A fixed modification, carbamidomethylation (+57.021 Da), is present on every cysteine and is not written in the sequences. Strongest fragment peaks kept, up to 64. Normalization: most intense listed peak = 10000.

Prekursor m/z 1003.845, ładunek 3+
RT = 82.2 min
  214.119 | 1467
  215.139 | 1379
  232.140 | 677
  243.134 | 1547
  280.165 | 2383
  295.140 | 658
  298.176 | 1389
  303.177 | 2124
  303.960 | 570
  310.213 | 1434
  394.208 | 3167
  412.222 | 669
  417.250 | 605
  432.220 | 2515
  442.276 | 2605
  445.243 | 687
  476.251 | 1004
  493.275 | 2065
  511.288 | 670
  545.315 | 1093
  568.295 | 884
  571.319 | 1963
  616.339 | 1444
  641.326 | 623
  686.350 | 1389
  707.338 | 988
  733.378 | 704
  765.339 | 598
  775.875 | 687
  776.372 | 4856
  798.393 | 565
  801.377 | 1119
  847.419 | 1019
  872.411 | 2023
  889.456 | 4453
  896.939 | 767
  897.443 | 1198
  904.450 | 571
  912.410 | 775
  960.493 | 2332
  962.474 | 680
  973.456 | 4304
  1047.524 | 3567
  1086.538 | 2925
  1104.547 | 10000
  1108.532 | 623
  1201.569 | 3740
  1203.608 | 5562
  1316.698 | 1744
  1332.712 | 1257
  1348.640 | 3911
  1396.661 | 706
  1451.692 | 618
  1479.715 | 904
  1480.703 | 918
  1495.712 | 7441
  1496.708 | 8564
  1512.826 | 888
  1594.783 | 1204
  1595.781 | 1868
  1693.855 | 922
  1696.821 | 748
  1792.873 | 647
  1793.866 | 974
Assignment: ELLTEFGYKGEETPVIVGSALCALEQR 0.99
PTMs: only the fixed ones
Elemental formula: C133H213N33O44S
Monoisotopic mass: 3008.5165 Da
Backbone bonds with an ion: 14 of 26
Source protein: Elongation factor Tu, mitochondrial (Tufm, Q8BFR5)
Protein positions: 201-227
Species: Mus musculus
Observed mass: 3008.513 Da
Marked peaks: {"a2": 215.14, "b2": 243.13, "int. TPV-H2O": 280.17, "int. TPV": 298.18, "y2": 303.18, "int. PVI": 310.21, "y3": 432.22, "b5-H2O": 568.30, "y5": 616.34, "b6": 733.38, "y6": 776.37, "b15^2": 847.42, "y7": 889.46, "y8": 960.49, "y9": 1047.52, "y10-H2O": 1086.54, "y10": 1104.55, "y11": 1203.61, "y12": 1316.70, "b12": 1396.66, "y14": 1512.83}

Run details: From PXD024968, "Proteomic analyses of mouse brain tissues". The sample was obtained from Mus musculus. Protein cleavage by trypsin. Spectra were acquired by HCD fragmentation; the instrument was Q Exactive HF.